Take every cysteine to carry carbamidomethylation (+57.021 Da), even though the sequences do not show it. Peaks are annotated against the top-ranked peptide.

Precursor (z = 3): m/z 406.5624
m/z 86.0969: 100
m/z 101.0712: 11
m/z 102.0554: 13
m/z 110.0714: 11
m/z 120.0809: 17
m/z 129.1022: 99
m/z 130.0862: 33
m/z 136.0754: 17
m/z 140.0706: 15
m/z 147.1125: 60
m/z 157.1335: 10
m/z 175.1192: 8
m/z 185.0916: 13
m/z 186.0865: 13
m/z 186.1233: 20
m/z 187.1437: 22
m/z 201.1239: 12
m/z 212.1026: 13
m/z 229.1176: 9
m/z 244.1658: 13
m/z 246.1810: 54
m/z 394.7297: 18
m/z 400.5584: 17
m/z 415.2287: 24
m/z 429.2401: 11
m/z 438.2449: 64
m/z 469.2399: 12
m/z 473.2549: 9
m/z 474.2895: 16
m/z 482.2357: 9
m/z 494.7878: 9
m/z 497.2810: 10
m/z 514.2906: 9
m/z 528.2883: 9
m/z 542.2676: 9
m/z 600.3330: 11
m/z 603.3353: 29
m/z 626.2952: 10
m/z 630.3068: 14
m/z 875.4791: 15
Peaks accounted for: 147.1125 y1 +K | 246.1810 y2 +V | 474.2895 y4 +VE | 603.3353 y5 +E | 394.7297 y7²⁺ +GK | 875.4791 y8 +S | 438.2449 y8²⁺ | 494.7878 y9²⁺ +I | 129.1022 y1-H2O | 130.0862 y1-NH3 | 429.2401 y8-H2O²⁺ | 212.1026 b2-H2O | 469.2399 b5-H2O | 101.0712 a1 | 400.5584 precursor-H2O³⁺ | 186.1233 GK internal | 201.1239 IS internal | 229.1176 EV internal | 86.0969 imm. L/I | 102.0554 imm. E
Putative IDs: {"QTISGKEVEVK": "confident, 99%"}
Calculated mass: 1216.6663 Da | Error: -0.8 ppm | Intensity explained: 71% | Bond coverage: 7 of 10 | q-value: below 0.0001 | Taxon: Nasonia vitripennis | Measured neutral mass: 1216.665 Da | Order not fixed by the main ion series: Q1-T2, G5-K6, V8-E9

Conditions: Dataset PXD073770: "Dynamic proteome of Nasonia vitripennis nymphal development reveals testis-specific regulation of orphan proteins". Organism of origin: Nasonia vitripennis. Proteolysis was carried out with trypsin. Run on Q Exactive HF.